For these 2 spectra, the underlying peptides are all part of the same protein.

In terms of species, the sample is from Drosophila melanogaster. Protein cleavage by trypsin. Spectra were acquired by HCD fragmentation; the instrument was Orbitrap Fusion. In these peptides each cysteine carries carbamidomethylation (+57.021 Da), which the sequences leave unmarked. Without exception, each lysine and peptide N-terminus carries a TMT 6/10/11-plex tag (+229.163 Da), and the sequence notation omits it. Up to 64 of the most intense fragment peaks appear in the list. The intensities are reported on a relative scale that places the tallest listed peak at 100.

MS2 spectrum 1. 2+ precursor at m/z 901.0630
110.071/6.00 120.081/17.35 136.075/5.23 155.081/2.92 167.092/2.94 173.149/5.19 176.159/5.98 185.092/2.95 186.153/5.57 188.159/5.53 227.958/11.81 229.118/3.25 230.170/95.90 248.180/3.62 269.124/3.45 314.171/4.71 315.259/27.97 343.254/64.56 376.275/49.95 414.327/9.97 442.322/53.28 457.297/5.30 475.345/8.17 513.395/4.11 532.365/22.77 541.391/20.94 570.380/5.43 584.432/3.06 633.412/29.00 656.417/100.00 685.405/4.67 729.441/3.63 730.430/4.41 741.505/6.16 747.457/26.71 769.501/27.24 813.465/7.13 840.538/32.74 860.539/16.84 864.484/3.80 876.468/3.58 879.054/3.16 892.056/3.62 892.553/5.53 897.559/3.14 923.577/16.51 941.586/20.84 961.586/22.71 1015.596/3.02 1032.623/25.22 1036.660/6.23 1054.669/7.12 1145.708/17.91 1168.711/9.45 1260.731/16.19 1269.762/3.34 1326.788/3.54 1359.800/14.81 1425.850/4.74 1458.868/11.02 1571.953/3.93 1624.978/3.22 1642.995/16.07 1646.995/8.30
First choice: LVVDIATLNTGVK [99%]
Peak assignments: int. DI = 229.12, cleaved tag = 230.17, int. VVD = 314.17, a1 = 315.26, b1 = 343.25, y1 = 376.28, a2 = 414.33, b2 = 442.32, y2 = 475.35, a3 = 513.40, y3 = 532.37, b3 = 541.39, y4 = 633.41, b4 = 656.42, y5-H2O = 729.44, y5-NH3 = 730.43, a5 = 741.51, y5 = 747.46, b5 = 769.50, b6 = 840.54, y6 = 860.54, precursor-H2O++ = 892.06, precursor-NH3++ = 892.55, b7-H2O = 923.58, b7 = 941.59, y7 = 961.59, y8-NH3 = 1015.60, y8 = 1032.62, b8-H2O = 1036.66, b8 = 1054.67, y9 = 1145.71, b9 = 1168.71, y10 = 1260.73, b10 = 1269.76, b11 = 1326.79, y11 = 1359.80, b12 = 1425.85, y12 = 1458.87

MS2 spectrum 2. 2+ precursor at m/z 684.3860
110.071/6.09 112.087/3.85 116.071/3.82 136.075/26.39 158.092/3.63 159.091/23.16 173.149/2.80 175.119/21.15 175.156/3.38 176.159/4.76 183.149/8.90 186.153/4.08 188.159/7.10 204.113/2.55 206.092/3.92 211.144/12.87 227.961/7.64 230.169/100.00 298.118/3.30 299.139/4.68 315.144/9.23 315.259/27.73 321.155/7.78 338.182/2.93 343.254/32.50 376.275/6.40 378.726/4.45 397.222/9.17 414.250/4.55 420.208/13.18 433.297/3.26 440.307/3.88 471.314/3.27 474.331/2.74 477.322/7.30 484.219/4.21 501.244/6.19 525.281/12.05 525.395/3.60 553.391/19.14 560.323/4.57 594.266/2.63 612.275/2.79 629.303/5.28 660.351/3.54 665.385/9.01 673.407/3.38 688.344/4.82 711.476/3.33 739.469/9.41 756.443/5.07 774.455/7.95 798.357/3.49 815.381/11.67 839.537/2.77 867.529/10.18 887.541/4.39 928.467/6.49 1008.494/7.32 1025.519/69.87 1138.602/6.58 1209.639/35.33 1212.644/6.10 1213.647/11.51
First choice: LPLWQYYR [99%]
Peak assignments: imm(R-NH3) = 112.09, imm(Y) = 136.08, y1-NH3 = 158.09, imm(W) = 159.09, y1 = 175.12, int. PL-CO = 183.15, int. PL = 211.14, cleaved tag = 230.17, int. WQ = 315.14, a1 = 315.26, y2-NH3 = 321.16, y2 = 338.18, b1 = 343.25, int. PLW = 397.22, b2 = 440.31, y3-NH3 = 484.22, y3 = 501.24, int. PLWQ = 525.28, a3 = 525.40, b3 = 553.39, y4-NH3 = 612.28, y4 = 629.30, int. PLWQY = 688.34, a4 = 711.48, b4 = 739.47, y5-NH3 = 798.36, y5 = 815.38, a5 = 839.54, b5 = 867.53, y6 = 928.47, y7-NH3 = 1008.49, y7 = 1025.52

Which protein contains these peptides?
Cytosol aminopeptidase (S-Lap7, Q500X4).

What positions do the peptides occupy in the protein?
LVVDIATLNTGVK (390-402), LPLWQYYR (437-444).

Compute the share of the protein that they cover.
21 out of 527 residues (4%).